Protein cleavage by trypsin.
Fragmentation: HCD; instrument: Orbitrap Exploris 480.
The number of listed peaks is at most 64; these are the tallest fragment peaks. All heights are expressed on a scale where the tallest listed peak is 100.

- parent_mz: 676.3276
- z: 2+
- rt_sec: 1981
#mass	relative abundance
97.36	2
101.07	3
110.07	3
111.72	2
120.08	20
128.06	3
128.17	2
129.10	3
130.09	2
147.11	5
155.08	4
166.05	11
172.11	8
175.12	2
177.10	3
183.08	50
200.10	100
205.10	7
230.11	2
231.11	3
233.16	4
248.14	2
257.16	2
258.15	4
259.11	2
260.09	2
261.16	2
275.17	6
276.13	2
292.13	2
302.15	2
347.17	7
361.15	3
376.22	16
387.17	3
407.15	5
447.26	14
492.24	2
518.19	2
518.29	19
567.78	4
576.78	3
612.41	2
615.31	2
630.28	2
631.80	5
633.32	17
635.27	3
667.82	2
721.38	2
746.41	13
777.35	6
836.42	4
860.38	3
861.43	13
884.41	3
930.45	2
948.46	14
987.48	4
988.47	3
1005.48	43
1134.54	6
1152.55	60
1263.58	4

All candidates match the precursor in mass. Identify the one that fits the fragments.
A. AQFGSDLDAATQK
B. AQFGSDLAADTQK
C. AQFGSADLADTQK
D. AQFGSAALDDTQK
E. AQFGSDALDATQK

A. Matches among the b and y ions: 14 for A, 12 for B, 10 for C, 10 for D and 12 for E.

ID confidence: 0.99
Explained peaks: y1 +K 147.11, y2 +Q 275.17, y3 +T 376.22, y4 +A 447.26, y5 +A 518.29, y6 +D 633.32, y7 +L 746.41, y8 +D 861.43, y9 +S 948.46, y10 +G 1005.48, y11 +F 1152.55, y11++ 576.78, b2 +AQ 200.10, b3 +F 347.17, y1-H2O 129.10, y1-NH3 130.09, y2-H2O 257.16, y2-NH3 258.15, y6-H2O 615.31, y9-H2O 930.45, y10-H2O 987.48, y10-NH3 988.47, y11-H2O 1134.54, y11-H2O++ 567.78, y12-NH3 1263.58, y12-H2O++ 631.80, b2-NH3 183.08, b4-NH3 387.17, a2 172.11, parent-NH3++ 667.82, internal-FG-CO 177.10, internal-FG 205.10, internal-TQ 230.11, internal-QF-CO 248.14, internal-GSD 260.09, internal-QF 276.13, internal-FGS 292.13, internal-FGSD 407.15, imm Q 101.07, imm F 120.08